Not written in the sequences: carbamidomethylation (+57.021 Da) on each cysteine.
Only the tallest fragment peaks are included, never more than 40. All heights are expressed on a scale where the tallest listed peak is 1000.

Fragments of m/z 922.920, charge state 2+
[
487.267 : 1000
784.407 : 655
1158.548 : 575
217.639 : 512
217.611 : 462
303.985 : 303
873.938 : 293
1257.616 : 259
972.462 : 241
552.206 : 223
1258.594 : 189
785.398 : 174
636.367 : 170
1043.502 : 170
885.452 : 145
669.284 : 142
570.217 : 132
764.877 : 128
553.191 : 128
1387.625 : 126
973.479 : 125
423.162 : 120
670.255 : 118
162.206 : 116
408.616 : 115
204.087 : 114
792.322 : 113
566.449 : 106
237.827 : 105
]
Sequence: ENGGTEVDASTPAEPGWK, fairly confident
Modified residues: none
Formula: C78H117N21O31
Monoisotopic mass: 1843.8224 Da
Explained intensity: 44%
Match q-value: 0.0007
Protein: Zinc finger C3HC-type containing 1 (ZC3HC1, Q3SZH2)
Location: 442-459
Matched peaks:
487.267	y4
570.217	b6-H2O
669.284	b7-H2O
784.407	y7
885.452	y8
1043.502	y10
1158.548	y11
1257.616	y12

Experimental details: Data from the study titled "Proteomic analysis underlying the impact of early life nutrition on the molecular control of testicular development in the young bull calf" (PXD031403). The biological material was derived from Bos taurus. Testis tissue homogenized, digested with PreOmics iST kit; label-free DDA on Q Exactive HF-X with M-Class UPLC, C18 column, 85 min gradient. Sample conditions: material: testes parenchyma. Enzyme used for proteolysis: trypsin. MS2 fragmentation method: HCD.